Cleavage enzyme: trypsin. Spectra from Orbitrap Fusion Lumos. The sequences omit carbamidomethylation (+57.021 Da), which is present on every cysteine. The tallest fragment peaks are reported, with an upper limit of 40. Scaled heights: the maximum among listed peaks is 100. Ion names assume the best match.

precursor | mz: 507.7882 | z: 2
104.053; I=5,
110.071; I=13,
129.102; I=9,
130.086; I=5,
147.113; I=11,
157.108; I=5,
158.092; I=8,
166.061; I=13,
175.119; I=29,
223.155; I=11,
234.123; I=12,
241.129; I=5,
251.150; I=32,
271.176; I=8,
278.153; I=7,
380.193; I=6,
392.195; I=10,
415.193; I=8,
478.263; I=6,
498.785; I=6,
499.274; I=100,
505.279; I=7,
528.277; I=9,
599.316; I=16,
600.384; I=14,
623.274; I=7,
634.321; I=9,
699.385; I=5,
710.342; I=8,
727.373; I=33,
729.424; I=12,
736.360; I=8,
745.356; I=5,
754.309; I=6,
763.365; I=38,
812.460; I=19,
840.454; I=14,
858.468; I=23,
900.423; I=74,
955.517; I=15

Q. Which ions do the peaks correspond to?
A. y1-H2O (157.11), y1-NH3 (158.09), y1 (175.12), y2-NH3 (271.18), b3 (415.19), prec-H2O++ (498.79), prec-NH3++ (499.27), b4 (528.28), b5 (599.32), y5 (600.38), b6-NH3 (710.34), b6 (727.37), y6 (729.42), a7 (812.46), b7 (840.45), y7 (858.47)

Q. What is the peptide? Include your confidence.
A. REELAQIR (0.99)